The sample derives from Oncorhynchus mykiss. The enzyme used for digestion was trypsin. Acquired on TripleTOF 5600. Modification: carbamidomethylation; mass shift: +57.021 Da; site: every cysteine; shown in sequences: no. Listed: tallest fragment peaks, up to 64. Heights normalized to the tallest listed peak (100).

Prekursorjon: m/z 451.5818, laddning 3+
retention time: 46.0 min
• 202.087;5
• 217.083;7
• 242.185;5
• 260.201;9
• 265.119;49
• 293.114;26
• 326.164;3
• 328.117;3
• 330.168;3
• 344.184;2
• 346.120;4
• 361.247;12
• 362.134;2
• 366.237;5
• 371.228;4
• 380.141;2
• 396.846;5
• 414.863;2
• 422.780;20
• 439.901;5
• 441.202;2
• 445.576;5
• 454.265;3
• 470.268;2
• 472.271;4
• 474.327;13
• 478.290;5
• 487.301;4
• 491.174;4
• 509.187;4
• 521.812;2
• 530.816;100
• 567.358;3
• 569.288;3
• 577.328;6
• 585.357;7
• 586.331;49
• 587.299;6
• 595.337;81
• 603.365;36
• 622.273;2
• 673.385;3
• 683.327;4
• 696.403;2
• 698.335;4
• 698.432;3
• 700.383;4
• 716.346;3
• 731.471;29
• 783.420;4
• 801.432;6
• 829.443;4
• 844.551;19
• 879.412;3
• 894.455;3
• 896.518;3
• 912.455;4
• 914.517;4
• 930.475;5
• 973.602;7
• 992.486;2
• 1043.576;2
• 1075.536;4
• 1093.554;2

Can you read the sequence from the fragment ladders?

The precursor ion (m/z 451.5818, charge 3+) has a neutral mass of 1351.724 Da.

y series, read from the C-terminus, beginning at water plus a proton (19.018):
y2 260.201: +241.183 = a gap that may be K + L/I (this step gives no order)
y3 361.247: +101.046 = T
y4 474.327: +113.080 = L/I
y5 603.365: +129.038 = E
y6 731.471: +128.106 = K
y7 844.551: +113.080 = L/I
y8 973.602: +129.051 = E
From the final y ion to the whole peptide (MH+): 379.13 = an open gap

b-ion ladder, read starting at the N-terminus, from a single proton (1.007):
b2 293.114: +292.107 = a gap that may be E + Y (this step gives no order)
b3 380.141: +87.027 = S
b4 509.187: +129.046 = E
b5 622.273: +113.086 = L/I
b7 879.412: +257.139 = a gap that may be E + K, or R + T (this step gives no order)
b8 992.486: +113.074 = L/I
Last b -> MH+ - H2O (whole peptide): 342.23 = an open gap

So far the sequence reads [292.107 Da]SELKELT[241.183 Da], with masses in place of the unread parts. Any L could be I.

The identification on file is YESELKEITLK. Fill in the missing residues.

The gap of 292.107 is YE, calculated 292.106.
The gap of 241.183 is LK, calculated 241.179.
Whole peptide: calculated 1351.723 Da, measured 1351.724.

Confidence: secure
Fragment ions: internal ES 217.083, y2-18 242.185, y2 260.201, a2 265.119, b2 293.114, internal SEL 330.168, internal EIT 344.184, y3 361.247, b3-18 362.134, y6(2+) 366.237, internal ELK 371.228, b3 380.141, y7(2+) 422.780, precursor-18(3+) 445.576, y4 474.327, y8-18(2+) 478.290, y8(2+) 487.301, b4-18 491.174, b4 509.187, y9-18(2+) 521.812, y9(2+) 530.816, y5-18 585.357, y10-18(2+) 586.331, y10(2+) 595.337, y5 603.365, b5 622.273, y6 731.471, y7 844.551, b7 879.412, y8 973.602, b8 992.486, b9-18 1075.536, b9 1093.554